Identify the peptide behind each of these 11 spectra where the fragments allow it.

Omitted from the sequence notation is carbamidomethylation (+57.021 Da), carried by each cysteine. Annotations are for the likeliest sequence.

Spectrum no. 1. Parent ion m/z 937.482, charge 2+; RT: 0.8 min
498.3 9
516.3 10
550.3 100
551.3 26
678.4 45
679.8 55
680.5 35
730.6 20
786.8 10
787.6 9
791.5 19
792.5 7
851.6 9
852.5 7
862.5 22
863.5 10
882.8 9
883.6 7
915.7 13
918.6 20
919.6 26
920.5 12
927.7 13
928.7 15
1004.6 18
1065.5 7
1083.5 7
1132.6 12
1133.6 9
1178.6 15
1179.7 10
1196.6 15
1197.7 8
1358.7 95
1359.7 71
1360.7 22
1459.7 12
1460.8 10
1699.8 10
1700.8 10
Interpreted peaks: b5-H2O+ = 498.3 | b5+ = 516.3 | y4+ = 550.3 | y4+ iso1 = 551.3 | y5+ = 678.4 | y12++ = 679.8 | y13++ = 730.6 | y14++ = 786.8 | y6+ = 791.5 | y6+ iso1 = 792.5 | y15++ = 851.6 | y7+ = 862.5 | y7+ iso1 = 863.5 | prec-H2O++ = 928.7 | y9+ = 1004.6 | b11-H2O+ = 1065.5 | b11+ = 1083.5 | y10+ = 1132.6 | y10+ iso1 = 1133.6 | b12-H2O+ = 1178.6 | b12-H2O+ iso1 = 1179.7 | b12+ = 1196.6 | b12+ iso1 = 1197.7 | y12+ = 1358.7 | y12+ iso1 = 1359.7 | y13+ = 1459.7 | y13+ iso1 = 1460.8 | b16+ = 1699.8 | b16+ iso1 = 1700.8
Match: ATELTPEQAAALKPYDR
Probability: 0.99
Monoisotopic mass: 1872.9581 Da | Explained intensity: 79% | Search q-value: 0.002

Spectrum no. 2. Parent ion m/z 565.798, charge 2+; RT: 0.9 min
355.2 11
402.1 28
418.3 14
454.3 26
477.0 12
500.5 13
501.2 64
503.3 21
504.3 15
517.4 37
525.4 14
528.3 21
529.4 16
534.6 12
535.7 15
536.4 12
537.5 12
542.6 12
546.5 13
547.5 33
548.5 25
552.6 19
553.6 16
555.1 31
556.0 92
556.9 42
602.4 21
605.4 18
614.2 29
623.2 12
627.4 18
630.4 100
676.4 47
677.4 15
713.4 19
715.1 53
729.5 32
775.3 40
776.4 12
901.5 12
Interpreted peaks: b3+ = 402.1 | y4+ = 418.3 | b4+ = 501.2 | y5+ = 517.4 | b5+ = 614.2 | y6+ = 630.4 | b6+ = 713.4 | y7+ = 729.5
Match: (+42.01)-DDEVIVLTGK
Probability: 0.30

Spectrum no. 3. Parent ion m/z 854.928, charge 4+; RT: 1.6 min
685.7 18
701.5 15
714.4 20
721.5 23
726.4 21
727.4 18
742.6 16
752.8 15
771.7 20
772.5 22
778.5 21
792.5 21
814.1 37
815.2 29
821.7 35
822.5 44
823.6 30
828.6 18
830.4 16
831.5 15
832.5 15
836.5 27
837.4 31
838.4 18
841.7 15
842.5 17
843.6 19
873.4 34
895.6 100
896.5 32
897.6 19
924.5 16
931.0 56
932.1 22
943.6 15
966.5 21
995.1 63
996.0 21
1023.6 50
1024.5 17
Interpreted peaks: no assignments
Match: unassigned

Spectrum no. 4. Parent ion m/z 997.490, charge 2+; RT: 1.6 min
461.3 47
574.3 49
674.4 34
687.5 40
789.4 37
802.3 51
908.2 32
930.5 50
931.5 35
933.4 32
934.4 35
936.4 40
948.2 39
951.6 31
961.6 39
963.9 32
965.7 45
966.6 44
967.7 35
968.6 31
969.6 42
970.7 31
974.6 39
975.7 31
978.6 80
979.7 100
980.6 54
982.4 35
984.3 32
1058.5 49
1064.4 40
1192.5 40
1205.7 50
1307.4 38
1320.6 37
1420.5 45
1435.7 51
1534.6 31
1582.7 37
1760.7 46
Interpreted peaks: y4+ = 461.3 | y5+ = 574.3 | b7+ = 674.4 | y6+ = 687.5 | b8+ = 789.4 | y7+ = 802.3 | y8+ = 930.5 | y8+ iso1 = 931.5 | b9+ = 936.4 | y9+ = 1058.5 | b10+ = 1064.4 | b11+ = 1192.5 | y10+ = 1205.7 | b12+ = 1307.4 | y11+ = 1320.6 | b13+ = 1420.5 | y12+ = 1435.7 | y13+ = 1582.7 | b16+ = 1760.7
Match: (+26.02)-IGGASFDDFQQDLLNLSK
Probability: 0.85
Monoisotopic mass: 1992.9793 Da | Explained intensity: 48% | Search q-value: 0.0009

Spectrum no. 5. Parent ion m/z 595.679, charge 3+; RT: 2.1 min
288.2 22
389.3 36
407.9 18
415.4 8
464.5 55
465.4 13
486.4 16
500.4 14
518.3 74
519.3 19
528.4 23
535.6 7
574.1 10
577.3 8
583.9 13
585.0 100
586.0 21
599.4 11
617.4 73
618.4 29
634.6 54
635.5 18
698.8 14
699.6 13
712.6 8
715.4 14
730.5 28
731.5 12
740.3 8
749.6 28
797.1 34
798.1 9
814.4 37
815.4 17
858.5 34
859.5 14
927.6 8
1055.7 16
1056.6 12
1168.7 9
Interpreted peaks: y2+ = 288.2 | y3+ = 389.3 | b8++ = 407.9 | b4+ = 415.4 | b9++ = 464.5 | y8++ or b5+ = 486.4 | y4-H2O+ = 500.4 | y4+ = 518.3 | y4+ iso1 = 519.3 | b10++ = 528.4 | y9++ = 535.6 | b11++ = 585.0 | y5-H2O+ = 599.4 | y5+ = 617.4 | y5+ iso1 = 618.4 | b12++ = 634.6 | y13-H2O++ or y6-H2O+ = 712.6 | b7+ = 715.4 | y6+ = 730.5 | y6+ iso1 = 731.5 | b14-H2O++ = 740.3 | b14++ = 749.6 | b15-H2O++ = 797.1 | b8+ = 814.4 | b8+ iso1 = 815.4 | y7+ = 858.5 | y7+ iso1 = 859.5 | b9+ = 927.6 | b10+ = 1055.7 | b10+ iso1 = 1056.6 | b11+ = 1168.7
Match: (+26.02)-FGLAATQVLQLVETLR
Probability: 0.75

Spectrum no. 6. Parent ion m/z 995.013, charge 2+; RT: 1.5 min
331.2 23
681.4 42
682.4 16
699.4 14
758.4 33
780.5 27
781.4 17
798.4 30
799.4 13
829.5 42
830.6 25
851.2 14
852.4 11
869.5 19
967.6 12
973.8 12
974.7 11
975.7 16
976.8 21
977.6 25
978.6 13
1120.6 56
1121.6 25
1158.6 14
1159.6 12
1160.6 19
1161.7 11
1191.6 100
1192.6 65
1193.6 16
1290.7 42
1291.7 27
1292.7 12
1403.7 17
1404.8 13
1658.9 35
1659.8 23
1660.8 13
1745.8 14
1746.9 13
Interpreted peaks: y3+ = 331.2 | b6-H2O+ = 681.4 | b6+ = 699.4 | y7+ = 758.4 | b7-H2O+ = 780.5 | b7+ = 798.4 | b7+ iso1 = 799.4 | y8+ = 829.5 | y8+ iso1 = 830.6 | b8+ = 869.5 | y10+ = 1120.6 | y10+ iso1 = 1121.6 | b10+ = 1160.6 | b10+ iso1 = 1161.7 | y11+ = 1191.6 | y11+ iso1 = 1192.6 | y12+ = 1290.7 | y12+ iso1 = 1291.7 | y13+ = 1403.7 | y13+ iso1 = 1404.8 | b15+ = 1658.9 | b15+ iso1 = 1659.8 | b16+ = 1745.8 | b16+ iso1 = 1746.9
Match: EQISQLVAQYANEALSPK
Probability: 0.90
Monoisotopic mass: 1988.0215 Da | Explained intensity: 75% | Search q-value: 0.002

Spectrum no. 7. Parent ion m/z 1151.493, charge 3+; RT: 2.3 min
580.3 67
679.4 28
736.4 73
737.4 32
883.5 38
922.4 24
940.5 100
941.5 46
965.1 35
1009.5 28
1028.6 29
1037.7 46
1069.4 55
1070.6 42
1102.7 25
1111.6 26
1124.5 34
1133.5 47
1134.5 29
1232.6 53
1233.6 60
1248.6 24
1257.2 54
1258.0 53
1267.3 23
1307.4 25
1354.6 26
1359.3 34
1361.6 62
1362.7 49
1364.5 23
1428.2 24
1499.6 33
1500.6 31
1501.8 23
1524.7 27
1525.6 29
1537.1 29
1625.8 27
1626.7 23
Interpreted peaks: y6+ = 580.3 | y7+ = 679.4 | y8+ = 736.4 | y8+ iso1 = 737.4 | y9+ = 883.5 | y10+ = 940.5 | y10+ iso1 = 941.5 | b19++ = 965.1 | y11+ = 1069.4 | y11+ iso1 = 1070.6 | y12+ = 1232.6 | b23++ = 1257.2 | b25++ = 1359.3 | y13+ = 1361.6 | y13+ iso1 = 1362.7 | b27-H2O++ = 1428.2 | b14+ = 1499.6 | b14+ iso1 = 1500.6 | y14+ = 1524.7 | y30-NH3++ or y30-H2O++ = 1525.6 | b30++ = 1537.1 | y15+ = 1625.8 | y15+ iso1 = 1626.7
Match: NDRDGAYESN(+0.98)GDGFGLSATYEYEGFGVGAAYAK
Probability: 0.20
Competing matches: N(+0.98)DRDGAYESNGDGFGLSATYEYEGFGVGAAYAK, 0.15

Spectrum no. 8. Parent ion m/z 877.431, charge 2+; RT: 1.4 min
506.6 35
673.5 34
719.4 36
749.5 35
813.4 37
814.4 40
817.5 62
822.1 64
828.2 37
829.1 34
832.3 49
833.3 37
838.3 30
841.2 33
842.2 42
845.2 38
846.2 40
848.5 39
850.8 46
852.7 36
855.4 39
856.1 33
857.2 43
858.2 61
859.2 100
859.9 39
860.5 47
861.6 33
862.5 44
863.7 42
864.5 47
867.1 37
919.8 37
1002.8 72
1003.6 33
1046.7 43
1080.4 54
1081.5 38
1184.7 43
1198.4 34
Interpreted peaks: no assignments
Match: no confident match

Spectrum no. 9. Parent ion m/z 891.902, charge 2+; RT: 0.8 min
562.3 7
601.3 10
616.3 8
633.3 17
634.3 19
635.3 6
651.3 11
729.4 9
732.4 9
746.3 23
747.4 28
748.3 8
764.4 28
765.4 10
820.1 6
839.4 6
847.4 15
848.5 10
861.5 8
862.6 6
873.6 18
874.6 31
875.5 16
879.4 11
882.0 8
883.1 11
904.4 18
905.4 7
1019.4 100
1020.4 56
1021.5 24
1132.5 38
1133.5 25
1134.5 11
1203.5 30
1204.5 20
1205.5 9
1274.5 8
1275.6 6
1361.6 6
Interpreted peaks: b6-H2O+ = 562.3 | y5+ = 601.3 | b7-H2O+ = 633.3 | b7-NH3+ = 634.3 | b7-NH3+ iso1 = 635.3 | b7+ = 651.3 | y6+ = 732.4 | b8-H2O+ = 746.3 | b8-NH3+ = 747.4 | b8-NH3+ iso1 = 748.3 | b8+ = 764.4 | b8+ iso1 = 765.4 | y15++ = 820.1 | y16-H2O++ = 839.4 | y7+ = 847.4 | b9+ = 879.4 | prec-H2O++ = 883.1 | y8+ = 904.4 | y8+ iso1 = 905.4 | y9+ = 1019.4 | y9+ iso1 = 1020.4 | y10+ = 1132.5 | y10+ iso1 = 1133.5 | y11+ = 1203.5 | y11+ iso1 = 1204.5 | y12+ = 1274.5 | y12+ iso1 = 1275.6 | y13+ = 1361.6
Match: SGYNSAALN(+0.98)GDMNQALR
Probability: 0.99
Monoisotopic mass: 1781.8003 Da | Explained intensity: 77% | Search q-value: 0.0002

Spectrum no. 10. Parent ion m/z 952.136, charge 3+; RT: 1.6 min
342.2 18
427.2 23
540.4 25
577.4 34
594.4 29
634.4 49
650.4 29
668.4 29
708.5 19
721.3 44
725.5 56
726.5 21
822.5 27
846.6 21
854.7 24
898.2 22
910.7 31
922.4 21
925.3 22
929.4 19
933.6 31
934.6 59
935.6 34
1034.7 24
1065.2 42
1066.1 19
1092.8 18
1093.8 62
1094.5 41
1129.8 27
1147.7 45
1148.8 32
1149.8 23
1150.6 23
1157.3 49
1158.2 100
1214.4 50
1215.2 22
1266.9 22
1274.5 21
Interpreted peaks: no assignments
Match: unidentified

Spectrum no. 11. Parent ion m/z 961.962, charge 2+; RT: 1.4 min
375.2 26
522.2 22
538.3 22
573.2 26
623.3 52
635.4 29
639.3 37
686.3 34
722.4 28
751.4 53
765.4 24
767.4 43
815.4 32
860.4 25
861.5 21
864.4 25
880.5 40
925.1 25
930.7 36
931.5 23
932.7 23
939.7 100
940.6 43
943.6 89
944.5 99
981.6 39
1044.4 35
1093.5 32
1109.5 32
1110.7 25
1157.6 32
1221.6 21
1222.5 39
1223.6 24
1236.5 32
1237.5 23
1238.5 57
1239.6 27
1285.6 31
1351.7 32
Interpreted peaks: no assignments
Match: unidentified

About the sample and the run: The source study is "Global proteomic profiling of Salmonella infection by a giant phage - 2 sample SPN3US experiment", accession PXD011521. Protein cleavage by trypsin. Instrument of acquisition: LTQ Orbitrap Velos. MS2 resolution: low (0.5 m/z tolerance).